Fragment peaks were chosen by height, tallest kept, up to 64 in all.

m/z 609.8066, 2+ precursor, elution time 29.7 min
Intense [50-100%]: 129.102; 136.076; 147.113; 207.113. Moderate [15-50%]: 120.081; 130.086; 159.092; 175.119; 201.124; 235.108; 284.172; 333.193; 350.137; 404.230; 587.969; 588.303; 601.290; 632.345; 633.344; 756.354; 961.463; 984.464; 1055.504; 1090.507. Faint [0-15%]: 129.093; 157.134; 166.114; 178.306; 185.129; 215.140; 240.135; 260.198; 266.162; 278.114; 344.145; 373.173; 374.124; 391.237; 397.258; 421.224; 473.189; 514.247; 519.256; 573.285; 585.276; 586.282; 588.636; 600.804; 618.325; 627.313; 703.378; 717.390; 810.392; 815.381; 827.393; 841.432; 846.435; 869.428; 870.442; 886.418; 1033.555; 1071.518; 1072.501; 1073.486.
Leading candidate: KEDEVVDAWK, 0.99
PTMs: none | Intensity explained: 41% | Precursor neutral mass: 1217.599 Da | Peptide ends: one end was not made by the enzyme | Order not fixed by the main ion series: none
Fragment ions: {"y1": 147.113, "y2": 333.193, "y3": 404.230, "y4": 519.256, "y5": 618.325, "y6": 717.390, "y7": 846.435, "y8": 961.463, "y9": 1090.507, "b3": 373.173, "b5": 601.290, "b7": 815.381, "b8": 886.418, "b9": 1072.501, "y1-H2O": 129.102, "y1-NH3": 130.086, "y9-NH3": 1073.486, "b2-H2O": 240.135, "a5": 573.285, "p-H2O^2": 600.804, "int DEV": 344.145, "int EDEV": 473.189, "imm. W": 159.092}

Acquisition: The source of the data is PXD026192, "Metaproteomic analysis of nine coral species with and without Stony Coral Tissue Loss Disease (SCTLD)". Recorded for this sample: organism: Pseudodiploria clivosa; material: coral nubbin (tissue with skeleton). Enzyme used for proteolysis: trypsin. Measurements were performed with Orbitrap Fusion Lumos as the instrument.